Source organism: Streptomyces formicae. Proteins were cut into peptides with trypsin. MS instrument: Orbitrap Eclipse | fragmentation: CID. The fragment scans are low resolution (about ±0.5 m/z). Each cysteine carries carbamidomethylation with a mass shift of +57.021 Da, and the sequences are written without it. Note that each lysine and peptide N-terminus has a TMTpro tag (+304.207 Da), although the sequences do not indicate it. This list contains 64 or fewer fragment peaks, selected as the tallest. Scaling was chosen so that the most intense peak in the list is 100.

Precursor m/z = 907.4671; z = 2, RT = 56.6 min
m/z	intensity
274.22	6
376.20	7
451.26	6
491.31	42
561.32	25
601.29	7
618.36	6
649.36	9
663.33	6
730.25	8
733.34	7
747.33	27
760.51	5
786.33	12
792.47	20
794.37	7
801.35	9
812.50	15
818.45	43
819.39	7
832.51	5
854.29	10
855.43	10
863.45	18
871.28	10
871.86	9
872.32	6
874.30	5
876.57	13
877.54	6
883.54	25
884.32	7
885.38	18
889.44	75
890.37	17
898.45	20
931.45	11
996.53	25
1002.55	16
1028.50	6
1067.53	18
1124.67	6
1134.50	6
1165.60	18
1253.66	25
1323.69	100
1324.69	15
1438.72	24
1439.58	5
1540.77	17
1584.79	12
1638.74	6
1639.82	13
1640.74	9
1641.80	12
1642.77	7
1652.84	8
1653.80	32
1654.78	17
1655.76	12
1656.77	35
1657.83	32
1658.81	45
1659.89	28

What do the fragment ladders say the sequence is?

Charge 2+ and m/z 907.4671 put the neutral mass of the precursor at 1812.920 Da.

y ladder, read from the C-terminal end, beginning with water plus a proton (19.018):
y2 274.22: +255.20 = possibly R + V (order not shown)
y 561.32: +287.10 = possibly M + R, or T + W (order not shown)
y 747.33: +186.01 = possibly W, or A + D, or E + G, or S + V (order not shown)
y 818.45: +71.12 = A
y 931.45: +113.00 = L/I
y 1002.55: +71.10 = A
y 1165.60: +163.05 = Y
y 1323.69: +158.09 = possibly A + S, or G + T (order not shown)
y 1438.72: +115.03 = D
Delta (MH+ - last y): 375.21 = A with the terminal +304.21

With a proton (1.007) as the starting point, the b ladder from the N-terminus reads:
b1 376.20: +375.19 = A with the terminal +304.21
b2 491.31: +115.11 = D
b4 649.36: +158.05 = possibly A + S, or G + T (order not shown)
b5 812.50: +163.14 = Y
b6 883.54: +71.04 = A
b7 996.53: +112.99 = L/I
b8 1067.53: +71.00 = A
b9 1124.67: +57.14 = G
b10 1253.66: +128.99 = E
b 1540.77: +287.11 = possibly M + R, or T + W (order not shown)
b 1639.82: +99.05 = V
Going from the last b ion to the whole peptide (MH+ minus water): 156.10 = R

From these steps alone: AD<gap 158.05>YALAGE<gap 287.11>VR. Read L as L or I.

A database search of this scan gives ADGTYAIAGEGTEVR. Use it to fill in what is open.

The gap of 158.05 is GT, calculated 158.069.
The gap of 287.11 is GTE, calculated 287.112.
Total: 1812.918 Da calculated, 1812.920 Da from the precursor.

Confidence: confident, 99%
Peak labels: 274.22 = y2 | 376.20 = b1 | 491.31 = b2 | 561.32 = y5 | 649.36 = b4 | 747.33 = y7 | 794.37 = b5-H2O | 801.35 = y8-NH3 | 812.50 = b5 | 818.45 = y8 | 819.39 = y8 13C | 855.43 = a6 | 883.54 = b6 | 898.45 = precursor-H2O²⁺ | 931.45 = y9 | 996.53 = b7 | 1002.55 = y10 | 1067.53 = b8 | 1124.67 = b9 | 1165.60 = y11 | 1253.66 = b10 | 1323.69 = y13 | 1324.69 = y13 13C | 1438.72 = y14 | 1439.58 = y14 13C | 1540.77 = b13 | 1639.82 = b14 | 1640.74 = b14 13C